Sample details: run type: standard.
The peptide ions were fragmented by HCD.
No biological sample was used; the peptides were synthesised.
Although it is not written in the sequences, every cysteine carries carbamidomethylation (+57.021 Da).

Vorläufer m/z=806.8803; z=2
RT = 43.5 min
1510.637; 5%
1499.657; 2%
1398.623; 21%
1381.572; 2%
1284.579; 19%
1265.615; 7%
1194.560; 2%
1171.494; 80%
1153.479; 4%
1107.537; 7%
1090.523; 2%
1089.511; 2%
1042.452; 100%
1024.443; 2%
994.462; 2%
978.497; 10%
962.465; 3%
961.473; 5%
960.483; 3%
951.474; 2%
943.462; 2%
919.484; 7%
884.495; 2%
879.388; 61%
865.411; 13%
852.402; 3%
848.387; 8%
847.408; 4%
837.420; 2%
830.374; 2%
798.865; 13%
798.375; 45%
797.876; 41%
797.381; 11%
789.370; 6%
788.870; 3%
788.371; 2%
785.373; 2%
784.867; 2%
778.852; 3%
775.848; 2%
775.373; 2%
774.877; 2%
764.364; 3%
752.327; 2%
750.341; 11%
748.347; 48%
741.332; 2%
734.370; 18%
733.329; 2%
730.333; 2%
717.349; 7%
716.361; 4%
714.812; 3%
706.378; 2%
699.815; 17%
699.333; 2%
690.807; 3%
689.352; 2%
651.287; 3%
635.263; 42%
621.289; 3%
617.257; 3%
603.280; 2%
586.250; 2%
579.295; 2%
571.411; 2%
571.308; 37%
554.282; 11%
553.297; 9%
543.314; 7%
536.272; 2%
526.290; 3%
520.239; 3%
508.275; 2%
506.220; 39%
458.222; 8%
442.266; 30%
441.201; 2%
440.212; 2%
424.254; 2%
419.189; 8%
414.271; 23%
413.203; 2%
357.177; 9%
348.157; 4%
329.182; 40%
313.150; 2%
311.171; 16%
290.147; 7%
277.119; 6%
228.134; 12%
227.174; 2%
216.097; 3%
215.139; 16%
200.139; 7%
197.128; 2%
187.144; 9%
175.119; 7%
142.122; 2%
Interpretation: LTNLEYMLESEDR - 99%
Modified residues: none | Elemental formula: C68H109N17O26S | Calculated mass: 1611.7450 Da | Mass error: +0.6 ppm | Explained intensity: 86% | Bond coverage: 12 of 12 | Precursor neutral mass: 1611.746 Da | Order not shown by the fragments: none
Explained peaks:
175.12: y1+
187.14: a2+
197.13: b2-H2O+
200.14: internal-NL-CO
215.14: b2+
216.10: internal-TN
228.13: internal-NL
290.15: y2+
311.17: b3-H2O+
329.18: b3+
357.18: internal-NLE
414.27: a4+
419.19: y3+
424.25: b4-H2O+
442.27: b4+
458.22: internal-TNLE
506.22: y4+
520.24: internal-NLEY
543.31: a5+
553.30: b5-H2O+
554.28: b5-NH3+
571.31: b5+
586.25: y9++
617.26: y5-H2O+
635.26: y5+
690.81: y11-H2O++
699.82: y11++
706.38: a6+
716.36: b6-H2O+
717.35: b6-NH3+
730.33: y6-H2O+
734.37: b6+
741.33: y12-H2O++
748.35: y6+
750.34: y12++
797.88: precursor-H2O++
798.38: precursor-H2O++ M+1
837.42: a7+
847.41: b7-H2O+
848.39: b7-NH3+
865.41: b7+
879.39: y7+
960.48: b8-H2O+
961.47: b8-NH3+
978.50: b8+
1024.44: y8-H2O+
1042.45: y8+
1090.52: b9-NH3+
1107.54: b9+
1153.48: y9-H2O+
1171.49: y9+
1284.58: y10+
1398.62: y11+
1499.66: y12+